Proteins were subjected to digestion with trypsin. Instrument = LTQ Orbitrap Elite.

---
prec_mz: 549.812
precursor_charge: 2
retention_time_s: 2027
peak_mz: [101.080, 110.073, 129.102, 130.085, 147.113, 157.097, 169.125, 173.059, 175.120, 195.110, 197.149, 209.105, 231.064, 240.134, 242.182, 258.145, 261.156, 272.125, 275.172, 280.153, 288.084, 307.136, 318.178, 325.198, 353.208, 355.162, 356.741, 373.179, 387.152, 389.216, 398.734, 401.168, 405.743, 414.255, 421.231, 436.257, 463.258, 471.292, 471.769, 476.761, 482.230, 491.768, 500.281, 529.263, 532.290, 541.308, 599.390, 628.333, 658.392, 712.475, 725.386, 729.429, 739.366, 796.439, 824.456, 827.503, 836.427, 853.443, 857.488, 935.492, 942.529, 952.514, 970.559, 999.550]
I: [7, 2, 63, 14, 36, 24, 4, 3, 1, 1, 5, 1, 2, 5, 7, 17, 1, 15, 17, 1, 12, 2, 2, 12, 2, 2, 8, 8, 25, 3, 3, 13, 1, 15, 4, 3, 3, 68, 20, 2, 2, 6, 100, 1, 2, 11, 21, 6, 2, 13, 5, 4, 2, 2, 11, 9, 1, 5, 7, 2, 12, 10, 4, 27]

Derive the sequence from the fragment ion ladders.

The precursor m/z of 549.812 at charge 2+ translates to a neutral mass of 1097.609 Da.

The y series is read from the C-terminus and starts from water plus a proton (19.018):
y1 147.113: +128.095 = K
y2 275.172: +128.059 = Q
y4 471.292: +196.120 = a gap that may be P + V (this step gives no order)
y5 599.390: +128.098 = K
y6 712.475: +113.085 = L/I
y7 827.503: +115.028 = D
y8 942.529: +115.026 = D
y9 999.550: +57.021 = G
From the last y ion to the whole peptide (MH+): 99.07 = V

b-ion ladder, read starting at the N-terminus, from a single proton (1.007):
b 157.097: +156.090 = a gap that may be R, or G + V (this step gives no order)
b 272.125: +115.028 = D
b 387.152: +115.027 = D
b 628.333: +241.181 = a gap that may be K + L/I (this step gives no order)
b 725.386: +97.053 = P
b 824.456: +99.070 = V
b 952.514: +128.058 = Q
Remainder from the last b ion to MH+ minus water: 128.09 = K

Sequence matched: VGDDLKPVQK (theoretical mass 1097.608 Da). The mass differences alone cannot distinguish L from I.

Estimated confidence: 99%
Identified fragments:
a2: 129.102
y1-NH3: 130.085
y1: 147.113
b2: 157.097
int(DD): 231.064
y2-NH3: 258.145
b3: 272.125
y2: 275.172
int(GDD): 288.084
y6++: 356.741
b4: 387.152
int(GDDL): 401.168
y7-NH3++: 405.743
y7++: 414.255
y8-NH3++: 463.258
y4: 471.292
y8++: 471.769
b9++: 476.761
b5-H2O: 482.230
y9-NH3++: 491.768
y9++: 500.281
y5: 599.390
b6: 628.333
y6: 712.475
b7: 725.386
b8: 824.456
y7: 827.503
b9-NH3: 935.492
y8: 942.529
b9: 952.514
y9: 999.550